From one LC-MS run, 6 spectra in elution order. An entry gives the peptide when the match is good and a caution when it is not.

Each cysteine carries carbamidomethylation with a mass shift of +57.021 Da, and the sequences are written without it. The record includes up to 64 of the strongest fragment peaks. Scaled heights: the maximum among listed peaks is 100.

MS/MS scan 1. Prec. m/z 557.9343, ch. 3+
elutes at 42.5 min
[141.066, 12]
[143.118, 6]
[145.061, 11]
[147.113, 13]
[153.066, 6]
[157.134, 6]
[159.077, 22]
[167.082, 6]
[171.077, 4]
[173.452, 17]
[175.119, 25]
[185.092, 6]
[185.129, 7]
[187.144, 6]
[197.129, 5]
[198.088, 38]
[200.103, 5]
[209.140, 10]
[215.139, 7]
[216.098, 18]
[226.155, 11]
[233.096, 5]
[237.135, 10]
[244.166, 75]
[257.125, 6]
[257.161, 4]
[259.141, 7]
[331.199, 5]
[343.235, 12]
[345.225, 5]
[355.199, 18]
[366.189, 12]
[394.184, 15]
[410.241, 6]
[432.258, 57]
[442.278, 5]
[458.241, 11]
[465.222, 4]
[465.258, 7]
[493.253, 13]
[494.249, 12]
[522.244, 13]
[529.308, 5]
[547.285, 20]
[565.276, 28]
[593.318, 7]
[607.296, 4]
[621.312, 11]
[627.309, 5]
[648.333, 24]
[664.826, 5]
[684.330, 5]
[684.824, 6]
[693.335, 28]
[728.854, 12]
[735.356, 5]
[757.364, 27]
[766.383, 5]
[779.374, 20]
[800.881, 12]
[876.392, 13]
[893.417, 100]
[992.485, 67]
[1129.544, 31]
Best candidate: unassigned

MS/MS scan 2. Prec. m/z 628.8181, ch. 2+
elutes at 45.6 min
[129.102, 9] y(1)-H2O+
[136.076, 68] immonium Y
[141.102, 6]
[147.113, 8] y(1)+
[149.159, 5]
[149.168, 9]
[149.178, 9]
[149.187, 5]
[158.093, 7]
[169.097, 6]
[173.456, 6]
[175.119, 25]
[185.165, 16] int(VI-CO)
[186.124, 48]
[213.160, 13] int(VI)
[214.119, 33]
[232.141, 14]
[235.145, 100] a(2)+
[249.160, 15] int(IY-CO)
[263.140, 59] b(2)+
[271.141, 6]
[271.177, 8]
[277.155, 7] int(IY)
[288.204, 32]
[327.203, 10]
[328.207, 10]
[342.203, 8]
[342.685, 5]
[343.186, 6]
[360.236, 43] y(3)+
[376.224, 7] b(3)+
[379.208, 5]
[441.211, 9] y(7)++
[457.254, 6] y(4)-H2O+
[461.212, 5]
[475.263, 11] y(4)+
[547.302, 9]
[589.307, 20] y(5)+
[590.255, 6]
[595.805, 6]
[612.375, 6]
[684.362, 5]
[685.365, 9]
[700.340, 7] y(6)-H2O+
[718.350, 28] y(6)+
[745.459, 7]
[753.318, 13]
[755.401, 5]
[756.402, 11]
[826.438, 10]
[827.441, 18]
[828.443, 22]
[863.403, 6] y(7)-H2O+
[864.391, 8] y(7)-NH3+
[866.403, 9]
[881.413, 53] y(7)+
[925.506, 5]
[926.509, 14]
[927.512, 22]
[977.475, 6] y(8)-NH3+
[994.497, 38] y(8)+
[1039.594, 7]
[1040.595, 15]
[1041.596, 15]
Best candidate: YVIYENN(deam)GRK (confident)

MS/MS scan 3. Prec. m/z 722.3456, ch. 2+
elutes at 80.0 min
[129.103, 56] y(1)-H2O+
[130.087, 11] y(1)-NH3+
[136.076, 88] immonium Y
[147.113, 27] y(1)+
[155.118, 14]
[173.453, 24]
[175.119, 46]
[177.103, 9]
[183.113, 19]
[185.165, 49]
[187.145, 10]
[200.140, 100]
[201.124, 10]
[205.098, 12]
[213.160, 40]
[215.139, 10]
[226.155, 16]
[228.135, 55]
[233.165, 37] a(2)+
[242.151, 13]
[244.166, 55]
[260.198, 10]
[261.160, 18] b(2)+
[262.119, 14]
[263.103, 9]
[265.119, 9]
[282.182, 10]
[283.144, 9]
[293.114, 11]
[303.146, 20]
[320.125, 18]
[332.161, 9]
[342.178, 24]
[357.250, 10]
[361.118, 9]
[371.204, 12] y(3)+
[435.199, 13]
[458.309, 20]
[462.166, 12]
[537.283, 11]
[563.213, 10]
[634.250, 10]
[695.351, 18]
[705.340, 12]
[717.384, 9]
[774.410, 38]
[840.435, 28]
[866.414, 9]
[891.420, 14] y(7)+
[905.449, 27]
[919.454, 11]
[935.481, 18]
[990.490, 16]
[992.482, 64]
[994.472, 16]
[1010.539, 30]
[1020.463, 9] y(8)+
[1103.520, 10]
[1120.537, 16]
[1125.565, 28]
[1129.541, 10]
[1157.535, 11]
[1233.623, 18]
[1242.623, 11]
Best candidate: LFYEYIEN(deam)HSK (tentative)

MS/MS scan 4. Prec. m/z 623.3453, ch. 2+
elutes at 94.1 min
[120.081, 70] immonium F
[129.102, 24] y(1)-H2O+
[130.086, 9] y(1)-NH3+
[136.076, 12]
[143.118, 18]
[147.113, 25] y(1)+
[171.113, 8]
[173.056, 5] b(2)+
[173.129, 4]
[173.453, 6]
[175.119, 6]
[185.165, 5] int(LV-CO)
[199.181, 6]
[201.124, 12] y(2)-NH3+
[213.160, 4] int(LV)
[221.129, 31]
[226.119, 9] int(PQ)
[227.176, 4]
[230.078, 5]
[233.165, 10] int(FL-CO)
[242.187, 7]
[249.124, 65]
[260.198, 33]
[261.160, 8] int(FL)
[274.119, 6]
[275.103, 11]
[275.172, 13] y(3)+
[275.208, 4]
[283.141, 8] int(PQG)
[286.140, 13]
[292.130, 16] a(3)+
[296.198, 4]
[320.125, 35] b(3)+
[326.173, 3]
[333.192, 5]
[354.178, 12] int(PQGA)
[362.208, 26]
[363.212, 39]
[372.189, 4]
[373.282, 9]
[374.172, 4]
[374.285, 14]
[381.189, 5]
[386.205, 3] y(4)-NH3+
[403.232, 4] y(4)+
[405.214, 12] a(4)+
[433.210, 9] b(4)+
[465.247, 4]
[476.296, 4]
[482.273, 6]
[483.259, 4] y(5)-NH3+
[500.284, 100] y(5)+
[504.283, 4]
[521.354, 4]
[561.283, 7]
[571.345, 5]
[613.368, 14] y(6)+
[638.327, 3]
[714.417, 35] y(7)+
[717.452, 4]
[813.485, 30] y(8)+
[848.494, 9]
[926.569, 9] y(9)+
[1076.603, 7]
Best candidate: N(deam)GFLVTLPQGAK (confident)

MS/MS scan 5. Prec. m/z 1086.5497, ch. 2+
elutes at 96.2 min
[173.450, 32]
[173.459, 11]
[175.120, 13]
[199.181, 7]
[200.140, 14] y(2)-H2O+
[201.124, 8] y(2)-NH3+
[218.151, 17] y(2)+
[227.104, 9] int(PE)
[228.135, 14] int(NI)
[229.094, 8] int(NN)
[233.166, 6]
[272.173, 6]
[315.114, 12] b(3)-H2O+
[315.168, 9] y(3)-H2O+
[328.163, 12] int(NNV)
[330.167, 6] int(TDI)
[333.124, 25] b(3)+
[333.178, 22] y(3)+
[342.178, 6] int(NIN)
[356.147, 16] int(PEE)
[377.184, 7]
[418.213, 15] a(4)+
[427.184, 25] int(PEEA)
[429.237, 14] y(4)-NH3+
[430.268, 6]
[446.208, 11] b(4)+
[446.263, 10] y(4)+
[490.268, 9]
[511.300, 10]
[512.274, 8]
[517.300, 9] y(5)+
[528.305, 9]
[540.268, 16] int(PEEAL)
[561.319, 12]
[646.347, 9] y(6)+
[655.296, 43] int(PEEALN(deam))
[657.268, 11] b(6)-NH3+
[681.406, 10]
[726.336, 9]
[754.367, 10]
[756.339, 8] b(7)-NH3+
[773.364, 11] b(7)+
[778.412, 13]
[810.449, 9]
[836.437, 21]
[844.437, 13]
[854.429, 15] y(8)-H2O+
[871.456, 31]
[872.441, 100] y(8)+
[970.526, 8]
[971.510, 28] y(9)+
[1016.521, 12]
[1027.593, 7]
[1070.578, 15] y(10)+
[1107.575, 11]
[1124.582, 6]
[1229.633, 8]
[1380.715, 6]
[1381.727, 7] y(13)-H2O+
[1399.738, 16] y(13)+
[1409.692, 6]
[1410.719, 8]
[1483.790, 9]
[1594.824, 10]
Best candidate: MSNINNVTDIVVPEEALN(deam)AK (confident)

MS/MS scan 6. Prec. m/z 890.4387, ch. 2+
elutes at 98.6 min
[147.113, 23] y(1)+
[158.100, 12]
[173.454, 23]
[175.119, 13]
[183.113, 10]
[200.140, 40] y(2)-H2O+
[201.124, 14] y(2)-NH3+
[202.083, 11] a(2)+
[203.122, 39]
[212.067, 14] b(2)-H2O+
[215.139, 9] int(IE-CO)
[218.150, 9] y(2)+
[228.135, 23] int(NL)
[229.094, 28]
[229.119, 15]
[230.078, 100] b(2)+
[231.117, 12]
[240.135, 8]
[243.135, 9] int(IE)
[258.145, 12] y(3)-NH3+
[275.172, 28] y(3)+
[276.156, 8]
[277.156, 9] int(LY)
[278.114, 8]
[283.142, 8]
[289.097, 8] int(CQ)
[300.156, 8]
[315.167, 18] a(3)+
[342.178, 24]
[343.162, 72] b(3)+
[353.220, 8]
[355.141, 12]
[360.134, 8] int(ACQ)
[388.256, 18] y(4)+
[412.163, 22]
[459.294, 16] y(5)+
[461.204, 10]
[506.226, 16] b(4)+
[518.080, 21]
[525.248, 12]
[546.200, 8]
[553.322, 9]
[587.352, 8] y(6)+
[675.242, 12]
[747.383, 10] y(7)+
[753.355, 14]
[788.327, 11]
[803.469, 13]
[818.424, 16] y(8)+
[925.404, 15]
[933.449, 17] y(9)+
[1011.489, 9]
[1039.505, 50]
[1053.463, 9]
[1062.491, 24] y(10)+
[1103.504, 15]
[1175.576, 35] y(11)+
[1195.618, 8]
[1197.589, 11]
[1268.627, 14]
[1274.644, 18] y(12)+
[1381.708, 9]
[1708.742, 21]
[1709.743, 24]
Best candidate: N(deam)NLYVIEDACQAIGAK (tentative); NN(deam)LYVIEDACQAIGAK (tentative)

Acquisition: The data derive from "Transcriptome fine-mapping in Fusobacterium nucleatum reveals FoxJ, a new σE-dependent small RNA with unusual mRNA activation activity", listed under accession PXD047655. The sample analysed here came from Fusobacterium nucleatum subsp. nucleatum ATCC 23726. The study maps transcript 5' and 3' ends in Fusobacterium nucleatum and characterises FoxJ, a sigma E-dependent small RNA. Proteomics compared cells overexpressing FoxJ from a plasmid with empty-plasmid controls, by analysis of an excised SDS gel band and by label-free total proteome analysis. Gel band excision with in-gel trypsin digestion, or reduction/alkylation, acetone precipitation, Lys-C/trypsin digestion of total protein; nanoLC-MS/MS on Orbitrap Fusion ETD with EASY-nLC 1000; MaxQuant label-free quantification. The sample: strain: ATCC 23726; material: cells; genome: NZ_CP028109.1. The proteins were cleaved with trypsin. Precursors were fragmented using HCD; instrument: Orbitrap Fusion.